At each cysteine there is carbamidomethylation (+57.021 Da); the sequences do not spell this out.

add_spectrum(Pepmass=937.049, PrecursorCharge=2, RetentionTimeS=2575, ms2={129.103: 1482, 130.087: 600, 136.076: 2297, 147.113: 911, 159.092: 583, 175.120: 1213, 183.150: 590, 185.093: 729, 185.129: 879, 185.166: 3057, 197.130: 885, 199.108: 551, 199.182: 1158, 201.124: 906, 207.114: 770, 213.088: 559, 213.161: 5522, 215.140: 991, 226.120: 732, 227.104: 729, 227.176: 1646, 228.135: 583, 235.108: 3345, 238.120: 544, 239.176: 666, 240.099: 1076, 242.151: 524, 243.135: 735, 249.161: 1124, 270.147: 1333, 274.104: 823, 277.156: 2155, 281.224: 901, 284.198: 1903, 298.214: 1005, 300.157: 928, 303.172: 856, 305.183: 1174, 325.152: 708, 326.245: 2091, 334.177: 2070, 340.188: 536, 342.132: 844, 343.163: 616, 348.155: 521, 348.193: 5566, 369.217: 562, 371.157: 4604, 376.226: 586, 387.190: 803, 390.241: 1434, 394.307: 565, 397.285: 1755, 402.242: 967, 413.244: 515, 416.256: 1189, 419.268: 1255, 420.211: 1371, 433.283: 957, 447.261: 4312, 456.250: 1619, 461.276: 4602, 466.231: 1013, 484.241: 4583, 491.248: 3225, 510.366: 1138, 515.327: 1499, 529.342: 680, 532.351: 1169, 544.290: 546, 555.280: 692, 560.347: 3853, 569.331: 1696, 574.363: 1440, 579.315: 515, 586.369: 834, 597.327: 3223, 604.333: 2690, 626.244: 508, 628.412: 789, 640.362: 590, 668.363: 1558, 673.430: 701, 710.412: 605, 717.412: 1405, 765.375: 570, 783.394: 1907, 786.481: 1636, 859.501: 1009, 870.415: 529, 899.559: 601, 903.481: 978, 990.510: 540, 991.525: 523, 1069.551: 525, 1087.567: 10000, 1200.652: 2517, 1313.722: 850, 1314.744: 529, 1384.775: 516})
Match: VLIYAILPSGEIIADSAK (confidence 99%)
PTMs: none; Formula: C87H145N19O26; Calculated mass: 1872.0608 Da; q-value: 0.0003
Annotated peaks:
- y1-18, 129.103
- y1-17, 130.087
- imm Y, 136.076
- y1, 147.113
- a2, 185.166
- y2-17, 201.124
- b2, 213.161
- SGE internal, 274.104
- AIL internal, 298.214
- GEI internal, 300.157
- y3, 305.183
- b3, 326.245
- IYA internal, 348.193
- PSGE internal, 371.157
- SGEI internal, 387.190
- LIY internal, 390.241
- GEII internal, 413.244
- y4, 420.211
- LIYA internal, 461.276
- PSGEI internal, 484.241
- y5, 491.248
- a5, 532.351
- y11^2, 544.290
- b5, 560.347
- PSGEII internal, 597.327
- y6, 604.333
- b6, 673.430
- y7, 717.412
- y9, 903.481
- y10, 990.510
- y11-18, 1069.551
- y11, 1087.567
- y12, 1200.652
- y14, 1384.775

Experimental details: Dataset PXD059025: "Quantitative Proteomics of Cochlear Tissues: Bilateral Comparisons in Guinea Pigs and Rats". Organisms in this study: Rattus norvegicus and Cavia porcellus. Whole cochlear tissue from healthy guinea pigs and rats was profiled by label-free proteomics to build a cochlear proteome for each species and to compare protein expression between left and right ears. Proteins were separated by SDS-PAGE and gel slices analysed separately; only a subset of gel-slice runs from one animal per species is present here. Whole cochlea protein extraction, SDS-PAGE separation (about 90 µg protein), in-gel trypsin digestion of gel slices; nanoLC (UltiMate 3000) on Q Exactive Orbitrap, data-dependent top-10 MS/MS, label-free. Experimental condition: run type: fraction series; material: cochlea (whole tissue); health: healthy; extract: SDS-PAGE in-gel trypsin digest; fraction: gel slice 2. The peptides result from digestion with trypsin. Spectra were acquired by HCD fragmentation; the instrument was Q Exactive.